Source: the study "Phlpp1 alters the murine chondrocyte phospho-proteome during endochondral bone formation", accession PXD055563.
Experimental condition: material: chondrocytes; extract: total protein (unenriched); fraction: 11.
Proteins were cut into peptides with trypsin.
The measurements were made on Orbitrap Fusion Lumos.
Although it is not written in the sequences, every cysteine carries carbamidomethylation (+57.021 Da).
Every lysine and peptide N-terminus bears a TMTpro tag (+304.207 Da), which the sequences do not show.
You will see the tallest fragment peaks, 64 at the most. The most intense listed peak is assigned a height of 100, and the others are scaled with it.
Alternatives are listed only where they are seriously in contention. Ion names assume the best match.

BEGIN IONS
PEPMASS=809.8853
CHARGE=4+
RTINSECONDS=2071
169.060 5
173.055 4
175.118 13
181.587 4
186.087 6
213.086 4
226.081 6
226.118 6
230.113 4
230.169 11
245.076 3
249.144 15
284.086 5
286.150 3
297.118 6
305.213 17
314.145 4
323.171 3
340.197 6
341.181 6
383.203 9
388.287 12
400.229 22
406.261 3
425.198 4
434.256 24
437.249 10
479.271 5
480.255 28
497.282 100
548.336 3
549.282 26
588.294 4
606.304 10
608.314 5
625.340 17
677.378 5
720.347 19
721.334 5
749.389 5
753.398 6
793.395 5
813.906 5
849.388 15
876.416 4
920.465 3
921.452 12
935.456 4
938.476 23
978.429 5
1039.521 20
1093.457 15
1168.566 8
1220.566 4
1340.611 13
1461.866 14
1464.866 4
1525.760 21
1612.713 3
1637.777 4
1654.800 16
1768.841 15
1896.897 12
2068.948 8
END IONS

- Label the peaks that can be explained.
  173.055 int DG, 175.118 y1, 186.087 int QG, 226.118 int QP, 230.113 int TQ, 245.076 int ED, 249.144 y4++, 286.150 y2-NH3, 305.213 whole tag, 314.145 int QGQ, 323.171 int QPP, 383.203 y3-NH3, 400.229 y3, 406.261 a1, 434.256 b1, 479.271 y4-H2O, 480.255 y4-NH3, 497.282 y4, 548.336 int DK, 549.282 b2, 588.294 b3-H2O, 606.304 b3, 608.314 y5-NH3, 625.340 y5, 677.378 int EDK, 720.347 b4, 753.398 y6, 793.395 y7-NH3, 849.388 b5, 876.416 b10-NH3++, 921.452 y8-NH3, 938.476 y8, 978.429 b6, 1039.521 y9, 1093.457 b7, 1168.566 y10, 1340.611 y12, 1525.760 b8, 1637.777 b9-NH3, 1654.800 b9, 1768.841 b10, 1896.897 b11, 2068.948 b13

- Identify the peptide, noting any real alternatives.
  - EDGNEEDKENQGDETQGQQPPQR (high, 99%)

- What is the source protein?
  Y-box-binding protein 1 (Ybx1, P62960), residues 255 to 277.

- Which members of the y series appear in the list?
  y1, y3, y4, y5, y6, y8, y9, y10 and y12.

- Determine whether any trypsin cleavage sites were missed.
  1 altogether: after K8.